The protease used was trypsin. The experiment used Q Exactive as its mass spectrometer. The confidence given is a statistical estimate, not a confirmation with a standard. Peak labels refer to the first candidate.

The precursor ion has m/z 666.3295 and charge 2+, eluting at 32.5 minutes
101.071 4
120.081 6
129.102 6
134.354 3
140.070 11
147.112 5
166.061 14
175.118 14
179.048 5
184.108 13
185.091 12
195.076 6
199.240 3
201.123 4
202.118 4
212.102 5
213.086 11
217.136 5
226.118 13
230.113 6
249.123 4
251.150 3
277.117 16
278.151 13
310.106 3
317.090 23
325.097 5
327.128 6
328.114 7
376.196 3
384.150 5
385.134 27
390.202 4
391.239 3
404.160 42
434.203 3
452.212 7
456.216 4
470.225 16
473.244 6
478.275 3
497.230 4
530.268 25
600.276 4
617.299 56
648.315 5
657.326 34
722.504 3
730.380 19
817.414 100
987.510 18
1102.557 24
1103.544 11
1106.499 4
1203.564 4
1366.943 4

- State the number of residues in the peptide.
  13 residues.

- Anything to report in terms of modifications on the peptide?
  No, none.

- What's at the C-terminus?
  R (arginine).

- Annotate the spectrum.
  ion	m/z
y1 +R	175.118
y3 +SN	376.196
y4 +P	473.244
y5 +G	530.268
y6 +S	617.299
y7 +L	730.380
y8 +S	817.414
y10 +GI	987.510
y11 +D	1102.557
b2 +QT	230.113
y4-17	456.216
y6-17	600.276
b2-18	212.102
b2-17	213.086
b3-18	327.128
b3-17	328.114
b4-18	384.150
b4-17	385.134
b5-18	497.230
a1	101.071
a2	202.118
p-18^2+	657.326
PS internal	185.091
IS internal	201.123

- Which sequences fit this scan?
  QTDGISLSGPSNR, 0.99